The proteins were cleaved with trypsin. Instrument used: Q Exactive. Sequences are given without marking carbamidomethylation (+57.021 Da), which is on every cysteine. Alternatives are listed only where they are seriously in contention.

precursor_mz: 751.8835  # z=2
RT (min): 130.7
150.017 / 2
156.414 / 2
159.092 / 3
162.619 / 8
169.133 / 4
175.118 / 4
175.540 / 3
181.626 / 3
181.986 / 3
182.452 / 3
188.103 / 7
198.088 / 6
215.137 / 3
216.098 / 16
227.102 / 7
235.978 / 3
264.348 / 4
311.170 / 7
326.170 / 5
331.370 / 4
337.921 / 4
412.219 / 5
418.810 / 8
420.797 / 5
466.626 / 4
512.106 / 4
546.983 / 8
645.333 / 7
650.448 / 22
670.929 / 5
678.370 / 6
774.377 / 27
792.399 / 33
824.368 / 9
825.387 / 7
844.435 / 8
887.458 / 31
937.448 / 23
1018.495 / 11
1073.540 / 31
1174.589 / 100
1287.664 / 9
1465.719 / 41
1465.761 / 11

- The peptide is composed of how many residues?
  Residue count: 12.

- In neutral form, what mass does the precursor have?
  1501.752 Da, which is the difference m/z − 1.00728 multiplied by 2.

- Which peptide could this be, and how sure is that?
  NTITWLENELNR [high]

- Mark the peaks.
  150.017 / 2 ?
156.414 / 2 ?
159.092 / 3 imm W
162.619 / 8 ?
169.133 / 4 ?
175.118 / 4 y_1
175.540 / 3 ?
181.626 / 3 ?
181.986 / 3 ?
182.452 / 3 ?
188.103 / 7 a_2
198.088 / 6 b_2-18
215.137 / 3 internal-TI
216.098 / 16 b_2
227.102 / 7 ?
235.978 / 3 ?
264.348 / 4 ?
311.170 / 7 b_3-18
326.170 / 5 ?
331.370 / 4 ?
337.921 / 4 ?
412.219 / 5 b_4-18
418.810 / 8 ?
420.797 / 5 ?
466.626 / 4 ?
512.106 / 4 ?
546.983 / 8 ?
645.333 / 7 y_5
650.448 / 22 ?
670.929 / 5 ?
678.370 / 6 ?
774.377 / 27 y_6
792.399 / 33 ?
824.368 / 9 ?
825.387 / 7 ?
844.435 / 8 ?
887.458 / 31 y_7
937.448 / 23 ?
1018.495 / 11 ?
1073.540 / 31 y_8
1174.589 / 100 y_9
1287.664 / 9 y_10
1465.719 / 41 ?
1465.761 / 11 ?

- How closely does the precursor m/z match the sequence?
  theoretical_mz=751.8835; error=0.0 ppm.

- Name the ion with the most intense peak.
  For m/z 1174.589, the assignment is y_9: the last 9 residues (TWLENELNR), charge 1+.

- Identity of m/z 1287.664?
  The ion y_10 gives the peak at m/z 1287.664; it corresponds to the last 10 residues (ITWLENELNR), charge 1+.